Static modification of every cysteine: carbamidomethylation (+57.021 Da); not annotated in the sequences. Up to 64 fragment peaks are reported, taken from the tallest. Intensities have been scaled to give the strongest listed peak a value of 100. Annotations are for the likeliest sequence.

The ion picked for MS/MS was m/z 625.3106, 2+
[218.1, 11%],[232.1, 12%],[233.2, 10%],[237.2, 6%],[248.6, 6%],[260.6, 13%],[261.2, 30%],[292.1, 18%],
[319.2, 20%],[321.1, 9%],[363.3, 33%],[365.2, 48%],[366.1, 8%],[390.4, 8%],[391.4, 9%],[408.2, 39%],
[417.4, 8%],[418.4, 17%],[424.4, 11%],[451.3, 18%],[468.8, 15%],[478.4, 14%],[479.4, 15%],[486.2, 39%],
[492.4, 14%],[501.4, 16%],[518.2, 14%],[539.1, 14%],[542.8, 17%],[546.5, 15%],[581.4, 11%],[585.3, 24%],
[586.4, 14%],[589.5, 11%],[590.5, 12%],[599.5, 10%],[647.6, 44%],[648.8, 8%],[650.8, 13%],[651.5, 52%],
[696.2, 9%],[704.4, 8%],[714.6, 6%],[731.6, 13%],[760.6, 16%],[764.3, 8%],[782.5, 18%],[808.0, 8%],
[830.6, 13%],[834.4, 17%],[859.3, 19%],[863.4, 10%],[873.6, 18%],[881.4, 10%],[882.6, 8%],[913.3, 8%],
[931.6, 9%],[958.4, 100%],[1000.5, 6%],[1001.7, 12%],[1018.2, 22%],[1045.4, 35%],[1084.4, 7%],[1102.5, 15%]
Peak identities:
y3+ 292.1
y4+ 391.4
y6+ 651.5
y7+ 764.3
b4+ 486.2
b6+ 696.2
b7+ 859.3
b8+ 958.4
b9+ 1045.4
b10+ 1102.5
b5-H2O+ 581.4
b10-H2O+ 1084.4
Matches:
1. [Acetyl]-QMALLPYVSGE [fairly high]
Modifications: acetylation on the N-terminus; Matched intensity: 29%; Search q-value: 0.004; Source protein: Small ribosomal subunit protein bS18 (rpsR, P21475); Position in protein: 69-79; Taxon: Bacillus subtilis; Observed mass: 1248.607 Da

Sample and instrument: Biological source: Bacillus subtilis subsp. subtilis str. 168. The sample: strain: 168; material: cells; medium: LB; extract: anti-FLAG affinity pull-down, in-gel tryptic digest. The digestion used trypsin. Which instrument? Q Exactive Plus. Fragment tolerance: 0.5 m/z.